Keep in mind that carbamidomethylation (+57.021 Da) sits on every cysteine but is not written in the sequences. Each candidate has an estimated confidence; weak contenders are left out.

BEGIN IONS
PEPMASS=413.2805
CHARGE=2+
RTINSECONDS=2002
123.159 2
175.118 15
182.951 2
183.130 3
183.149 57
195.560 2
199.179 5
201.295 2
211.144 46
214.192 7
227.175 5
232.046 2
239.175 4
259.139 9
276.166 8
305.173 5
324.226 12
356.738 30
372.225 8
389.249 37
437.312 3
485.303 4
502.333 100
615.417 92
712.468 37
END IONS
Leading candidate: LPLILTR, 50%; else LPLIITR, 50%
I/L variants: identical fragment masses.
Neutral mass: 824.546 Da
Fragment assignments under the best match:
y1	175.118
a2	183.149
internal LI-CO	199.179
b2	211.144
internal LI	227.175
y2-NH3	259.139
y2	276.166
b3	324.226
y6++	356.738
y3-NH3	372.225
y3	389.249
b4	437.312
y4-NH3	485.303
y4	502.333
y5	615.417
y6	712.468

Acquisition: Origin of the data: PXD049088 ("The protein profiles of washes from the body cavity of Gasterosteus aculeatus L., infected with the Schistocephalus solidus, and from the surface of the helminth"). Species listed for the study: Gasterosteus aculeatus and Schistocephalus solidus. Proteins were digested with trypsin. The data come from Q Exactive HF-X.